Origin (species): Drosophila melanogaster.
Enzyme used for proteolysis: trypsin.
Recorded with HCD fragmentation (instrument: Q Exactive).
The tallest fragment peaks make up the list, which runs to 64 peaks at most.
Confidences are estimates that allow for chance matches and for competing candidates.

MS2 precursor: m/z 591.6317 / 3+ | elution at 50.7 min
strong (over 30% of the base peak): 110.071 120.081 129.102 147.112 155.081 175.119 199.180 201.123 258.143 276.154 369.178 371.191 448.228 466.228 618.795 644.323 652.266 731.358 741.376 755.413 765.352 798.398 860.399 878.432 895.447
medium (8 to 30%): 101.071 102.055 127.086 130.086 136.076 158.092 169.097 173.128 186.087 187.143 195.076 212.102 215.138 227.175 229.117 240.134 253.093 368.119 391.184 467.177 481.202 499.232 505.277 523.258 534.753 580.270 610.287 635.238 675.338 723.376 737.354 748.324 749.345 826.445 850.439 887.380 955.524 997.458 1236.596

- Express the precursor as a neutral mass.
  The calculation (m/z − 1.00728) × 3 returns 1771.873 Da.

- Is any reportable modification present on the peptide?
  No, nothing to report.

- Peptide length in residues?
  It contains 17 residues.

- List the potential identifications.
  NAVDHDLLPGPPGVDEK (99%)

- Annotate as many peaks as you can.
  765.35 b7 | 895.45 y9 | 741.38 y7 | 644.32 y6 | 129.10 y1-18 | 652.27 b6 | 371.19 y7^2+ | 110.07 H immonium | 798.40 y8 | 155.08 internal PG | 878.43 b8 | 448.23 y9^2+ | 147.11 y1 | 466.23 internal PPGVD | 276.15 y2 | 369.18 internal PGVD | 201.12 internal DL-28 | 258.14 y2-18 | 199.18 internal LL-28 | 127.09 internal PG-28 | 130.09 y1-17 | 158.09 a2 | 748.32 b7-17 | 737.35 a7 | 253.09 internal DH | 227.18 internal LL | 368.12 internal DHD | 186.09 b2 | 850.44 a8 | 102.06 E immonium | 481.20 internal DHDL | 505.28 internal PGPPGV | 635.24 b6-17 | 229.12 internal DL | 391.18 y3